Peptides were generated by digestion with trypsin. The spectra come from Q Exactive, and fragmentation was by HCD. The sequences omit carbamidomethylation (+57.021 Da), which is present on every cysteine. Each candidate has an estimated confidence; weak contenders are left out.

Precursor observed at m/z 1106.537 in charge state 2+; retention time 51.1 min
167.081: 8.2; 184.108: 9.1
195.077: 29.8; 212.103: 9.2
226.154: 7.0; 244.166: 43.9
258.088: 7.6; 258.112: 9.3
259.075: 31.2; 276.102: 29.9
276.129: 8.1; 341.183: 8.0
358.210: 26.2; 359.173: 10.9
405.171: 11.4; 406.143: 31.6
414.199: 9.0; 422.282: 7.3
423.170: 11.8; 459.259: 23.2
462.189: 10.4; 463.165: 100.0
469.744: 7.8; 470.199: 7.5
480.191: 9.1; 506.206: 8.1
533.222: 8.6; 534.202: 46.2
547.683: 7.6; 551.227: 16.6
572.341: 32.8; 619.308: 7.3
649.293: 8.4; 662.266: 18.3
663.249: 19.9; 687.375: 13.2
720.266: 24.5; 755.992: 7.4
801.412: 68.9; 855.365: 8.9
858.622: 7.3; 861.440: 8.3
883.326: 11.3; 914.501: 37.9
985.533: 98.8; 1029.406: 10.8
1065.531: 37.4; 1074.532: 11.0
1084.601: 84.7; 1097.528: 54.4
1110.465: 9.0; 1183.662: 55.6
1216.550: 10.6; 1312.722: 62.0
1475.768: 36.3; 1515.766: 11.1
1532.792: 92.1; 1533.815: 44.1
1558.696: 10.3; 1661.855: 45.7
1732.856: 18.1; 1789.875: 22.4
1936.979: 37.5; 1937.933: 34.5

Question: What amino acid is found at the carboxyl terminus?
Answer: Lysine (K)

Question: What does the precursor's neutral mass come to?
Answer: 2211.059 Da. Working: subtract the proton mass 1.00728 from the m/z, then multiply by 2.

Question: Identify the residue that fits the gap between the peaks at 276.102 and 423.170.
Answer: The match is phenylalanine (F): gap 147.068, residue mass 147.068.

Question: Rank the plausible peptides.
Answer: QM[Oxidation]FGAEGYEVVAINDLTNPK
Est. probability: 99%

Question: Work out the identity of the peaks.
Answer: {"244.166": "y2", "358.210": "y3", "459.259": "y4", "572.341": "y5", "687.375": "y6", "801.412": "y7", "914.501": "y8", "985.533": "y9", "1084.601": "y10", "1183.662": "y11", "1312.722": "y12", "1475.768": "y13", "1532.792": "y14", "1661.855": "y15", "1732.856": "y16", "1789.875": "y17", "1936.979": "y18", "276.102": "b2", "423.170": "b3", "480.191": "b4", "551.227": "b5", "1029.406": "b9", "226.154": "y2-H2O", "341.183": "y3-NH3", "1515.766": "y14-NH3", "212.103": "b2-CH4SO", "258.088": "b2-H2O", "259.075": "b2-NH3", "359.173": "b3-CH4SO", "406.143": "b3-NH3", "462.189": "b4-H2O", "463.165": "b4-NH3", "533.222": "b5-H2O", "534.202": "b5-NH3", "662.266": "b6-H2O", "663.249": "b6-NH3", "720.266": "b7-NH3", "883.326": "b8-NH3", "1110.465": "b10-H2O", "1074.532": "prec-CH4SO(2+)", "1097.528": "prec-H2O(2+)", "414.199": "internal AIND"}

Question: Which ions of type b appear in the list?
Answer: b2, b3, b4, b5 and b9.

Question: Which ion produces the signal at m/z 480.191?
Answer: The peak at m/z 480.191 belongs to b4, i.e. the first 4 residues (QMFG), charge 1+.